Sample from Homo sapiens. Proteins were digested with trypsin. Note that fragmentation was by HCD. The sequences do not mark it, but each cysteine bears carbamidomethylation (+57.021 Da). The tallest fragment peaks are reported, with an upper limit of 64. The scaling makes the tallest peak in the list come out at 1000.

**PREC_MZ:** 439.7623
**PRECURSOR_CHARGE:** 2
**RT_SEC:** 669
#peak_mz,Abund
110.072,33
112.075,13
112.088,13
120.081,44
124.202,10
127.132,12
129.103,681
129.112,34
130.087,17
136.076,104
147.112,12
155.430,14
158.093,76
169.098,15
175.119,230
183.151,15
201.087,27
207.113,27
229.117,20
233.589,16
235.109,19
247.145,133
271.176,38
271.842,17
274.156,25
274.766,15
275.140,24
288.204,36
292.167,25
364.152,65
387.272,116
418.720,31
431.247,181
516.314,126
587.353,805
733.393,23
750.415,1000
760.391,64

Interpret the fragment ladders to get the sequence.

In neutral form, the 2+ precursor at m/z 439.7623 has a mass of 877.510 Da.

y ladder from the C-terminus, baseline water + proton = 19.018:
y1 175.119: +156.101 = R
y2 288.204: +113.085 = L/I
y3 387.272: +99.068 = V
y4 516.314: +129.042 = E
y5 587.353: +71.039 = A
y6 750.415: +163.062 = Y
Intact peptide (MH+) less the final y ion: 128.10 = K

Spectrum assigned to KYAEVLR (calc. 877.502 Da). Caveat: nothing in these steps tells L from I.

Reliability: very likely, 90%
Marked peaks:
mz,ion
750.42,y6
587.35,y5
175.12,y1
431.25,precursor-NH3^2
516.31,y4
387.27,y3
136.08,Y immonium
158.09,y1-NH3
364.15,int YAE
271.18,y2-NH3
288.20,y2
201.09,int AE
207.11,int YA-CO
292.17,b2
274.16,b2-H2O
275.14,b2-NH3
733.39,y6-NH3
229.12,int EV
235.11,int YA
112.09,R-NH3 immonium